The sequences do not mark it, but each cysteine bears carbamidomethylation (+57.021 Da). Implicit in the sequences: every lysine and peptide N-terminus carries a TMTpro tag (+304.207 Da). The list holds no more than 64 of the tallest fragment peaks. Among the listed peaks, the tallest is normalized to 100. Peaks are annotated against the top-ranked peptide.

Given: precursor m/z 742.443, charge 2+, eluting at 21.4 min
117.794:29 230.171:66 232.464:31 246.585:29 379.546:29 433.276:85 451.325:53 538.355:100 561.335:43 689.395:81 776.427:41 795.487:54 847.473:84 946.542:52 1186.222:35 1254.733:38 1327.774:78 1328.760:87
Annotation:
y2: 538.355
b1: 433.276
b5: 847.473
b3: 689.395
y1: 451.325
b6: 946.542
b2: 561.335
b4: 776.427
First choice: QQQSAVSK
Posterior probability: 0.99
Modifications: only the fixed ones; Elemental formula: C51[13C]14H112N14[15N]4O20; Calculated monoisotopic mass: 1482.8651 Da; Intensity explained: 53%; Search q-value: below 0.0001; Taxon: Mus musculus; Order not shown by the fragments: none

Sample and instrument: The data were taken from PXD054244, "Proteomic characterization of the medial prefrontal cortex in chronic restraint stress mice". The sample material stems from Mus musculus. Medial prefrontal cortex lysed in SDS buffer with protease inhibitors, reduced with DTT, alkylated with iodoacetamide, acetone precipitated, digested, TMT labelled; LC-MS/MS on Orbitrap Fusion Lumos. Conditions of this sample: material: medial prefrontal cortex. Protein digestion was performed with trypsin. Which instrument? Orbitrap Fusion Lumos.